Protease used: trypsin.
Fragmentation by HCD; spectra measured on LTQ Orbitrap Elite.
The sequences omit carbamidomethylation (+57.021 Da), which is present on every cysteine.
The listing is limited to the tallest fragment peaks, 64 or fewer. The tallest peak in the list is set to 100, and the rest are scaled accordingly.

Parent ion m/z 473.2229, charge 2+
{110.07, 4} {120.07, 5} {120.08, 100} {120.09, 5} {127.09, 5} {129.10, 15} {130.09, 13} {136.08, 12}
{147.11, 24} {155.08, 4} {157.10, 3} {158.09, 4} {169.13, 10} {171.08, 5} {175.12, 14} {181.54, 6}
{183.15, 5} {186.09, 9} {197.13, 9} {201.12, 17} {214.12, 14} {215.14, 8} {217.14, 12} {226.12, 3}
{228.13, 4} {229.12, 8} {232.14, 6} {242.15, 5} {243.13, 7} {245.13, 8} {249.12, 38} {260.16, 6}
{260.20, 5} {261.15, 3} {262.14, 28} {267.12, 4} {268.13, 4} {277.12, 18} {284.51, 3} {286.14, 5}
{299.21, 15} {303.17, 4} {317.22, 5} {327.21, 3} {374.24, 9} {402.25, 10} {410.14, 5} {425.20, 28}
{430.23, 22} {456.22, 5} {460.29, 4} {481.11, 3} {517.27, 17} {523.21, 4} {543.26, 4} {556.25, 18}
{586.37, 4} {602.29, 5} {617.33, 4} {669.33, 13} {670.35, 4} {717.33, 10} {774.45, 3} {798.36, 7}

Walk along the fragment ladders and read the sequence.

A precursor at m/z 473.2229 with charge 2+ means a neutral mass of 944.431 Da.

Reading the y ions from the C-terminus, with water plus a proton (19.018) as the start:
y1 147.11: +128.09 = K
y2 262.14: +115.03 = D
y3 425.20: +163.06 = Y
y4 556.25: +131.05 = M
y5 669.33: +113.08 = L/I
y6 798.36: +129.03 = E
Final y -> MH+: 147.08 = F

The peptide FEIMYDK is the match, with a theoretical mass of 944.431 Da. Note that the steps do not separate L from I.

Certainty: 99%
Identified fragments: 147.11 -> y(1); 262.14 -> y(2); 425.20 -> y(3); 556.25 -> y(4); 669.33 -> y(5); 798.36 -> y(6); 277.12 -> b(2); 129.10 -> y(1)-H2O; 130.09 -> y(1)-NH3; 249.12 -> a(2); 215.14 -> int. EI-CO; 217.14 -> int. IM-CO; 243.13 -> int. EI; 245.13 -> int. IM; 410.14 -> int. MYD; 120.08 -> Imm-F; 136.08 -> Imm-Y